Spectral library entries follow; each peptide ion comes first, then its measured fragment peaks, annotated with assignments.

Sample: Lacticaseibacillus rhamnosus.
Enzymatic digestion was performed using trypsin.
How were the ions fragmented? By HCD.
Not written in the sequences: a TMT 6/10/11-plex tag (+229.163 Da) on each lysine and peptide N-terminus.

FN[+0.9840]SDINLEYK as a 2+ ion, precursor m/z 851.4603
-----
122.824 2
134.518 2
136.076 6 imm(Y)
151.630 2
175.156 3
176.160 6
188.160 5
191.909 4
228.882 3
228.898 2
230.170 49 tag ion
243.134 2 int. LE
248.180 2
250.659 4
349.244 10 a1
376.276 20 y1
377.239 18 b1
394.265 2
395.249 13
420.280 5
487.327 3
491.275 4
492.266 100 b2
539.339 25 y2
579.299 3 b3
663.390 2
668.383 11 y3
694.325 19 b4
730.358 6
761.485 2
764.437 2 y4-NH3
767.639 6
772.893 2
781.464 7 y4
807.410 4 b5
842.455 5 precursor-H2O++
842.952 14 precursor-NH3++
878.483 2 y5-NH3
893.422 5
895.512 8 y5
921.452 7 b6
927.497 2
992.493 5
1008.593 14 y6
1034.542 6 b7
1053.528 3
1105.573 2
1123.619 2 y7
1135.584 2 a8
1163.578 10 b8
1168.560 2
1210.652 43 y8
1279.678 3
1308.657 2
1325.273 3
1325.678 12 y9
1326.674 13 y9 13C
1327.660 5
1345.656 2
1472.758 5
1526.765 4
1527.770 5
1543.790 11
1544.787 35
-----
Confidence in the match: near certain

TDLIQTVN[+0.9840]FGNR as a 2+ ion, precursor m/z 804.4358
-----
111.363 9
113.458 9
113.999 9
122.821 12
122.834 20
122.839 12
134.296 10
145.074 9
150.420 11
150.427 11
151.645 12
151.652 17
151.667 12
171.515 10
175.118 13 y1
190.386 9
191.905 13
191.930 30
191.952 11
219.238 9
228.883 21
228.898 20
230.171 33 tag ion
248.638 12
248.674 9
250.678 18
250.694 21
331.392 15
338.128 10
398.199 9
446.245 31 b2
477.212 12
487.341 15
487.382 33
491.234 11
491.338 38
493.252 100 y4
498.928 9
504.283 10
559.331 12 b3
608.277 13 y5
614.501 9
620.405 11
627.255 9
650.465 10
672.413 14 b4
676.665 12
761.537 33
767.668 19
767.763 34
767.924 10
782.424 12
800.480 13 b5
852.921 11
921.448 10
982.579 12 b7-H2O
1115.617 41 b8
1162.611 12 y10
1180.635 11
1325.591 26
1353.785 17
1449.736 12
1450.746 16
1451.751 20
-----
Confidence in the match: near certain